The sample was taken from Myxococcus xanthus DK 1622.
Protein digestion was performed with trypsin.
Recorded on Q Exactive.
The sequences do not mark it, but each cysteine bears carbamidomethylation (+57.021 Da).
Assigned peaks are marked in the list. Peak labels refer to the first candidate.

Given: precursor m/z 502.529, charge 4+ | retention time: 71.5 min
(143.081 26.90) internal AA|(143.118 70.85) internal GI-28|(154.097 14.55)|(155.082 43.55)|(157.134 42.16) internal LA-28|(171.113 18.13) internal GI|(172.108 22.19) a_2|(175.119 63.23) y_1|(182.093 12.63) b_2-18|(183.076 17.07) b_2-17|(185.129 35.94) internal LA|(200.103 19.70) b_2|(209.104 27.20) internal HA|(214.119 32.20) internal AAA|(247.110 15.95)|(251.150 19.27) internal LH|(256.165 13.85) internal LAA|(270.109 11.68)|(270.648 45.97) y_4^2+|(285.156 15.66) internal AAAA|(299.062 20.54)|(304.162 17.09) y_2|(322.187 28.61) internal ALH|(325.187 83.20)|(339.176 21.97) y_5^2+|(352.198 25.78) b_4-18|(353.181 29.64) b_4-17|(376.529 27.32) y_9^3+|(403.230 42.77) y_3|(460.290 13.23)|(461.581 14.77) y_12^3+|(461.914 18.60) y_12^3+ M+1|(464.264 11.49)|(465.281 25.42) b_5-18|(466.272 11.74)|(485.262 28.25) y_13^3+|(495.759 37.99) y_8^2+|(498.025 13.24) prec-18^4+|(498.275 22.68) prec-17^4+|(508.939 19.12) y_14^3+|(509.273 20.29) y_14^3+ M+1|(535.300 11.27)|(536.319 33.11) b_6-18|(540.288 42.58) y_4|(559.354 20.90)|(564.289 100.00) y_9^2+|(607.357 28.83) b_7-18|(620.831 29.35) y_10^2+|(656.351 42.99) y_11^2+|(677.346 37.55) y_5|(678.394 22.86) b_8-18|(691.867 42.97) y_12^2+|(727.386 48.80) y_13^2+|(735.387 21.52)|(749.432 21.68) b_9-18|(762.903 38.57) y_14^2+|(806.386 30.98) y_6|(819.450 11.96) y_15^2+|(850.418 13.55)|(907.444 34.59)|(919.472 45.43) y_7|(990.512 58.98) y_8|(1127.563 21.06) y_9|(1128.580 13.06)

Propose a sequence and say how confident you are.
* QAGILAAAALHALEHHVER [confident]

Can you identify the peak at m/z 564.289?
Ion y_9^2+ is the peak at m/z 564.289: the last 9 residues (HALEHHVER), charge 2+.

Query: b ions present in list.
b2.

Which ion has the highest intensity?
For m/z 564.289, the assignment is y_9^2+: the last 9 residues (HALEHHVER), charge 2+.